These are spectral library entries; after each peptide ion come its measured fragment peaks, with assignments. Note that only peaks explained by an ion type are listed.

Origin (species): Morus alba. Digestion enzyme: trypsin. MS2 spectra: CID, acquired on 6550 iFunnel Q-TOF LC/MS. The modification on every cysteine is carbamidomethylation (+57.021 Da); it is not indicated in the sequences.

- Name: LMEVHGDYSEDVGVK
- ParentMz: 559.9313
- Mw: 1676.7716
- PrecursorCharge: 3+
86.096 = 100 (L/I immonium)
104.052 = 5 (M immonium)
129.100 = 14 (y1-H2O)
136.075 = 5 (Y immonium)
147.111 = 19 (y1)
217.137 = 57 (a2)
245.128 = 32 (b2)
246.180 = 5 (y2)
261.089 = 12 (internal ME)
366.171 = 5 (internal EVH)
402.270 = 21 (y4)
448.716 = 7 (y8^2)
517.297 = 8 (y5)
553.928 = 7 (parent-H2O^3)
603.271 = 16 (y11^2)
646.328 = 11 (y6)
652.799 = 6 (y12^2)
708.328 = 17 (y13-H2O^2)
708.808 = 10 (y13-NH3^2)
717.330 = 60 (y13^2)
782.853 = 68 (y14^2)
1068.464 = 4 (y10)
ID confidence: firm

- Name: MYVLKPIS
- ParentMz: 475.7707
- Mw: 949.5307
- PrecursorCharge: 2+
86.096 = 51 (L/I immonium)
104.050 = 73 (M immonium)
136.073 = 18 (Y immonium)
267.114 = 100 (a2)
295.108 = 77 (b2)
316.187 = 21 (y3)
394.175 = 22 (b3)
410.246 = 21 (y7^2)
444.277 = 14 (y4)
557.368 = 38 (y5)
656.438 = 76 (y6)
819.489 = 17 (y7)
845.495 = 16 (b7)
ID confidence: firm

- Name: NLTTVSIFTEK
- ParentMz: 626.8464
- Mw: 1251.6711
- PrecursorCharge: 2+
72.080 = 38 (V immonium)
86.095 = 33 (L/I immonium)
147.115 = 14 (y1)
200.138 = 100 (a2)
228.134 = 70 (b2)
511.282 = 16 (b5-H2O)
524.269 = 15 (y4)
529.295 = 17 (b5)
599.305 = 13 (b6-NH3)
617.836 = 13 (parent-H2O^2)
637.360 = 13 (y5)
823.460 = 15 (y7)
924.509 = 32 (y8)
1025.545 = 30 (y9)
ID confidence: firm